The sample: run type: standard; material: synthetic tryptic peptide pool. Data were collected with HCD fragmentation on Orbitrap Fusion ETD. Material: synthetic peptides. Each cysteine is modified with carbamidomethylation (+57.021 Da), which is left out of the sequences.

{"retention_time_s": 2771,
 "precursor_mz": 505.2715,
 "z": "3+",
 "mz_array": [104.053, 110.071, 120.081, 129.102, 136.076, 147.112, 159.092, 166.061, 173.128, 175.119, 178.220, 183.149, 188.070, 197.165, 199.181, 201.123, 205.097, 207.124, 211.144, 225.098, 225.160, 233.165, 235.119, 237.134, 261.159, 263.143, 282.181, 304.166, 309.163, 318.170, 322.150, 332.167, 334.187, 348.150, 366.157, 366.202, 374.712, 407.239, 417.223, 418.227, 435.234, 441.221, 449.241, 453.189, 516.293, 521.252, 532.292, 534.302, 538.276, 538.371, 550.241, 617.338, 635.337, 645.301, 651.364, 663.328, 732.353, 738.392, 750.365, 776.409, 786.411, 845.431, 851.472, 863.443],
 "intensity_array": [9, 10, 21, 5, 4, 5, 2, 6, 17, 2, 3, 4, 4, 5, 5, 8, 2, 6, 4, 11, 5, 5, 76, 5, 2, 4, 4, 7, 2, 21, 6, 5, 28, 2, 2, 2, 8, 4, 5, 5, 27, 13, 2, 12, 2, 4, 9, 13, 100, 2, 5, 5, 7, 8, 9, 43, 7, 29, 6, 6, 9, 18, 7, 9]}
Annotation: 104.053 -> M immonium, 110.071 -> H immonium, 159.092 -> W immonium, 173.128 -> internal IS-CO, 183.149 -> internal PL-CO, 201.123 -> internal IS, 205.097 -> y1, 207.124 -> internal PH-CO, 211.144 -> internal PL, 225.098 -> internal HS, 235.119 -> internal PH, 237.134 -> internal HV, 304.166 -> y2, 322.150 -> internal PHS, 332.167 -> b6++, 334.187 -> internal PHV, 348.150 -> b3-H2O, 366.157 -> b3, 435.234 -> internal HSPL, 441.221 -> y3, 453.189 -> b4, 532.292 -> internal PHSPL, 538.276 -> y4, 550.241 -> b5, 635.337 -> a6, 651.364 -> y5, 663.328 -> b6, 738.392 -> y6, 776.409 -> b7, 845.431 -> b8-H2O, 851.472 -> y7, 863.443 -> b8
Ranked matches:
1) MPHSPLISIPHVW	0.99
PTMs: none; Formula: C72H108N18O16S; Mass error: +1.0 ppm; Backbone bonds with an ion: 10 of 12; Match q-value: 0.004; Neutral mass: 1512.793 Da